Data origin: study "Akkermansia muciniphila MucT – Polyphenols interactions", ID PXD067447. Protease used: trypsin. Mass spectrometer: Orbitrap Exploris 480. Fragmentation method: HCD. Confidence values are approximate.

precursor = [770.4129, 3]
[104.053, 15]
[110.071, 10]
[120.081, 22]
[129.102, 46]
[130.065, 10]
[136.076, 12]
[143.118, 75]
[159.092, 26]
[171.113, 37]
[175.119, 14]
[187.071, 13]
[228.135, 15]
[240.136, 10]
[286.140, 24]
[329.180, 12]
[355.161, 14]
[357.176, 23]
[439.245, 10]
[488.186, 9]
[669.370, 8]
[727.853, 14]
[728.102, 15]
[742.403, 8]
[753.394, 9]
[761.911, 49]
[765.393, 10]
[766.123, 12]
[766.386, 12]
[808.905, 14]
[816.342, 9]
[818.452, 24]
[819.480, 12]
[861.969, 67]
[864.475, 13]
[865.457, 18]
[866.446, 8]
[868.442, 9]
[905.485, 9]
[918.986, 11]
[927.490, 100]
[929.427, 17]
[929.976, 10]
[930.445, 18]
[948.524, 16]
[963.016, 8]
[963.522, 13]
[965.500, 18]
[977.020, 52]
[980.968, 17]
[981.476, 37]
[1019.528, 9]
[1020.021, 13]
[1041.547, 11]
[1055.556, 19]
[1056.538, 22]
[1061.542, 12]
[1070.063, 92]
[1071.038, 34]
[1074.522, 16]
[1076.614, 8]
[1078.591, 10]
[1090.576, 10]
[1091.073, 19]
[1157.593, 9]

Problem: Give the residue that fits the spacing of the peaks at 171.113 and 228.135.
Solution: The separation is 57.022, consistent with glycine (G) at residue mass 57.021.

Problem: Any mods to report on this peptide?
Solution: Nope.

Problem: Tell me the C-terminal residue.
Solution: The residue is arginine (R).

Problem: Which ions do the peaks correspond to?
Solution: 175.119 [y(1) +R], 819.480 [y(7)], 948.524 [y(8) +E], 1076.614 [y(9) +K], 669.370 [y(11)(2+) +NF], 761.911 [y(13)(2+) +GQ], 818.452 [y(14)(2+) +I], 861.969 [y(15)(2+) +S], 927.490 [y(16)(2+) +M], 977.020 [y(17)(2+) +V], 1041.547 [y(18)(2+) +E], 1070.063 [y(19)(2+) +G], 171.113 [b(2) +AV], 228.135 [b(3) +G], 357.176 [b(4) +E], 753.394 [y(13)-NH3(2+)], 918.986 [y(16)-NH3(2+)], 1061.542 [y(19)-NH3(2+)], 143.118 [a(2)], 329.180 [a(4)], 187.071 [internal GE], 286.140 [internal VGE], 104.053 [imm. M], 120.081 [imm. F]

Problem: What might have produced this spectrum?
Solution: AVGEVMSIGQNFKEAFQKAVR
Certainty: 90%

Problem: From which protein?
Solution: Carbamoyl phosphate synthase large chain (carB_2, A0A6N2T1A2), residues 377 to 397 (not unique: other genes encoding it, 1).